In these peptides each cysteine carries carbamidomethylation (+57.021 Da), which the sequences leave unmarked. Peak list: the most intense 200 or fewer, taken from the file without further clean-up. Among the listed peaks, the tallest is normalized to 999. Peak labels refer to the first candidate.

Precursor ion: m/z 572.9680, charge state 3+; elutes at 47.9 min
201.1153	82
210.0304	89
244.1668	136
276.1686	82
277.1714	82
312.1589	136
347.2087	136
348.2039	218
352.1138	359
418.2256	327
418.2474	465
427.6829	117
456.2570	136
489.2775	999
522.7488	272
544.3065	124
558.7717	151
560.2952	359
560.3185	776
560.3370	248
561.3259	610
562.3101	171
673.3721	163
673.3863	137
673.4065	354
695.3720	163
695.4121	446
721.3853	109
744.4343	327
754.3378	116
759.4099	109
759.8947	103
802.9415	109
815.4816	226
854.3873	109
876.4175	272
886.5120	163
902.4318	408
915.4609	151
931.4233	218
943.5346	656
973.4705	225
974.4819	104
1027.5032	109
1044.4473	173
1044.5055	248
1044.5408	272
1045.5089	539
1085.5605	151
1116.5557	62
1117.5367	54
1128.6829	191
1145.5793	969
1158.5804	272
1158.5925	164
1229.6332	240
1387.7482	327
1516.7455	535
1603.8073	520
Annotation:
mz,ion
201.1153,y4-NH3++
276.1686,y2
312.1589,b3-H2O
347.2087,y3
418.2474,y4
489.2775,y5
522.7488,b12++
560.3185,y6
673.4065,y7
721.3853,b17++
744.4343,y8
815.4816,y9
886.5120,y10
902.4318,b10
943.5346,y11
973.4705,b11
974.4819,b11 13C
1044.5055,b12
1387.7482,y16
1516.7455,y17
1603.8073,y18
ID: LSEDGSGKGAAAIAAAATR - very strong, 99%
Source protein: Phosphotransferase (D915_000577, A0A4E0RNQ8); Residues: 489-507; Neutral mass: 1715.882 Da; Residues the ladder does not order: D4-K8, T18-R19

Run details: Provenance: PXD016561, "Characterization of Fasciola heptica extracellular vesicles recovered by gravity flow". The sample was prepared from Fasciola hepatica. The sample: material: extracellular vesicles from excretory-secretory products; time: adult stage, 5 h culture; extract: gravity flow dialysis isolation. The proteins underwent trypsin digestion.